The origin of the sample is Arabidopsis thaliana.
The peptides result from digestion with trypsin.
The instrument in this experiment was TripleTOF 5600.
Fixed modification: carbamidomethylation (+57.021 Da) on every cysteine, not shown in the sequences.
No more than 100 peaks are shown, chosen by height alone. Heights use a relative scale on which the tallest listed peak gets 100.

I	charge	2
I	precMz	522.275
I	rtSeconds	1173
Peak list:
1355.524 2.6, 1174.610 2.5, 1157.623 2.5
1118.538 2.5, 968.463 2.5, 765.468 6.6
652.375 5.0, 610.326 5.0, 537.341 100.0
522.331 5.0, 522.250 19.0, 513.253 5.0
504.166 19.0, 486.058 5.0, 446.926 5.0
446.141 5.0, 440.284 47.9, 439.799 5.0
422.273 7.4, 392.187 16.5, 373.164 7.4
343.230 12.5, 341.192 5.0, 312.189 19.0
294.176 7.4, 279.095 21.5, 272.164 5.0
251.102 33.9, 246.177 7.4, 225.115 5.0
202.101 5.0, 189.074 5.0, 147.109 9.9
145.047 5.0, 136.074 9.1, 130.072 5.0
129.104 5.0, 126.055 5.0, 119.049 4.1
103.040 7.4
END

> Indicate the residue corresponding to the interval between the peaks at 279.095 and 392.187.
The distance between the peaks is 113.092, which fits the residue mass of leucine or isoleucine (L/I), 113.084.

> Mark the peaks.
immonium Y at 136.074; y1 at 147.109; y2 at 246.177; a2 at 251.102; b2 at 279.095; y3 at 343.230; b3 at 392.187; y4-H2O at 422.273; y4 at 440.284; y5 at 537.341; y6 at 652.375

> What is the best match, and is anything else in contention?
DYLDPPPVK
Confidence: 99%